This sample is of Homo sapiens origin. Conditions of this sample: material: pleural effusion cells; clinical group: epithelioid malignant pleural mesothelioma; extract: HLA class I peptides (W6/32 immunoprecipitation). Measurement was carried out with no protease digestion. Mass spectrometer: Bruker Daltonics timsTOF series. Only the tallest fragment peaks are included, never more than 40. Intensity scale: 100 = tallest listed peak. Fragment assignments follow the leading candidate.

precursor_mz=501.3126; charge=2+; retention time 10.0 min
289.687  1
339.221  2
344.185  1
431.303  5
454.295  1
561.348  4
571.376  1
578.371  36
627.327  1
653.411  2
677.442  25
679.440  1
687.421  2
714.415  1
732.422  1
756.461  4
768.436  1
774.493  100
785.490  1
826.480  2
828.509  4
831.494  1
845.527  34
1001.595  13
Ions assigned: 431.30: y3+ | 578.37: y4+ | 289.69: y4++ | 677.44: y5+ | 339.22: y5++ | 774.49: y6+ | 845.53: y7+ | 561.35: y4-NH3+ | 828.51: y7-NH3+
First choice: GVAPVFKKR - near certain
Modifications: none
Formula: C47H80N14O10
Calculated mass: 1000.6182 Da
Mass error: -7.5 ppm
Matched intensity: 86%
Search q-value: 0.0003
Source protein: WW domain-binding protein 4 (WBP4, O75554)
Organism: Homo sapiens
Neutral mass: 1000.611 Da
Stretches of unproven order: G1-V2, K7-R9